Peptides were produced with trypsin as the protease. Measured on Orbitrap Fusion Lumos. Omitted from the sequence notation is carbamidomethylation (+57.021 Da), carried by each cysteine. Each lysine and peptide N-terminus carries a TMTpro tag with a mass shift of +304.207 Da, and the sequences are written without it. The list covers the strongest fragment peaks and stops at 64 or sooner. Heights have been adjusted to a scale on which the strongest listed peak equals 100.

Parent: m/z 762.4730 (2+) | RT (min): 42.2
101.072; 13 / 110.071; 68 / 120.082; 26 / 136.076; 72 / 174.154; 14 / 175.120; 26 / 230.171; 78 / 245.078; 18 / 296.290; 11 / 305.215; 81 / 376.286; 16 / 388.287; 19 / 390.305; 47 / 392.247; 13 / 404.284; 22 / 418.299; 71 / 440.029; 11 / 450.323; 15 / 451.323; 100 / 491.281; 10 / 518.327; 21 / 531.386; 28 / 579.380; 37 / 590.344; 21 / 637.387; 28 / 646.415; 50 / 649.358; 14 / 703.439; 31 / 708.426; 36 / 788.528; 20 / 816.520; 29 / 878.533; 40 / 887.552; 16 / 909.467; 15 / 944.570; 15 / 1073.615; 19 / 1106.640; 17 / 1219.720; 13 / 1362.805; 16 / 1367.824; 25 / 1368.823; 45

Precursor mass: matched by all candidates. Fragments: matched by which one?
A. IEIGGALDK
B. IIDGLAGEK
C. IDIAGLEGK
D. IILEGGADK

IIDGLAGEK, candidate B.

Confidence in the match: confident, 99%
Interpreted peaks: 451.323 -> y1, 305.215 -> tag ion, 418.299 -> b1, 646.415 -> b3, 390.305 -> a1, 878.533 -> y6, 708.426 -> y4, 703.439 -> b4, 816.520 -> b5, 531.386 -> b2, 637.387 -> y3, 788.528 -> a5, 1073.615 -> b8, 1106.640 -> y8, 887.552 -> b6, 944.570 -> b7